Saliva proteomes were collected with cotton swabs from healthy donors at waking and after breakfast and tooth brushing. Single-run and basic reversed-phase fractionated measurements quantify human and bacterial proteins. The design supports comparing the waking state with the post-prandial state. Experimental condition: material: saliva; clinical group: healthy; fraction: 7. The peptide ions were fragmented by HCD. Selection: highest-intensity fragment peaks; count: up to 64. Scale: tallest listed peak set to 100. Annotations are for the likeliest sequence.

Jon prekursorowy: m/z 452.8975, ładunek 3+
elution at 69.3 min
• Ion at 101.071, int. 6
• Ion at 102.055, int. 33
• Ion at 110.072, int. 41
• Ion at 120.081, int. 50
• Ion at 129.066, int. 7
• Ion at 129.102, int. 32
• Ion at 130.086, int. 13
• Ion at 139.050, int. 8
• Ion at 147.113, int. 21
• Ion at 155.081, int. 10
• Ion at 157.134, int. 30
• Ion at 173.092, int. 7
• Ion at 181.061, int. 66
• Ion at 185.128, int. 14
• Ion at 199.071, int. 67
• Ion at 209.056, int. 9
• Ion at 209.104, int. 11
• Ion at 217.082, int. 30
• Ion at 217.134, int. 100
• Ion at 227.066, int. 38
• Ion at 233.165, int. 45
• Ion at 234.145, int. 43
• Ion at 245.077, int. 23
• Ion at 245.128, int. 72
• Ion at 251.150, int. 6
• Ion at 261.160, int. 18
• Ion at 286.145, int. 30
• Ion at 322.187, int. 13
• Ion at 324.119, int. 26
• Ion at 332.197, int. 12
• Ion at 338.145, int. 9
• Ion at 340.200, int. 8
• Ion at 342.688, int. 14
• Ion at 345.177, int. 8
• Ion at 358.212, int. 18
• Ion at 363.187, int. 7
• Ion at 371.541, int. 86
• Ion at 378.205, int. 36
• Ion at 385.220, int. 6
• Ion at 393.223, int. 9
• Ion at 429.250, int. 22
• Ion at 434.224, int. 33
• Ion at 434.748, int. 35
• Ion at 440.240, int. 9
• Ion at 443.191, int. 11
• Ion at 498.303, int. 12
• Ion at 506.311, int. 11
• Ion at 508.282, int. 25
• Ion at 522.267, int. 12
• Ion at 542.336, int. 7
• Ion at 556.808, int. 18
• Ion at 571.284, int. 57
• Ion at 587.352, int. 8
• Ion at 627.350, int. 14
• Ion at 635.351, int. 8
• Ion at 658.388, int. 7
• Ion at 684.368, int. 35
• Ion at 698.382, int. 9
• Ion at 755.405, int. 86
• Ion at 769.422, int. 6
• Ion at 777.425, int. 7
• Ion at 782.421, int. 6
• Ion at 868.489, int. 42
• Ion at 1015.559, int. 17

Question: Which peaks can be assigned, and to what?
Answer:
a1: 102.055
H immonium: 110.072
F immonium: 120.081
y1-18: 129.102
y1-17: 130.086
y1: 147.113
internal IA-28: 157.134
y3-18(2+): 173.092
internal IA: 185.128
y4-17(2+): 209.104
a2: 217.082
internal PF-28: 217.134
b2-18: 227.066
internal FI-28: 233.165
y2: 234.145
b2: 245.077
internal PF: 245.128
internal IH: 251.150
internal FI: 261.160
y5(2+): 286.145
internal AIH: 322.187
b3-18: 324.119
internal FIA: 332.197
internal HAE: 338.145
y6(2+): 342.688
y3-18: 345.177
internal PFI: 358.212
y3: 363.187
y10(3+): 371.541
y7(2+): 378.205
internal AIHA: 393.223
internal PFIA: 429.250
y4: 434.224
y8(2+): 434.748
y9(2+): 508.282
internal PFIAI: 542.336
y10(2+): 556.808
y5: 571.284
y6: 684.368
y7: 755.405
y8: 868.489
y9: 1015.559

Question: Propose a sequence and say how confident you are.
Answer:
  EDPFIAIHAESK, firm, 99%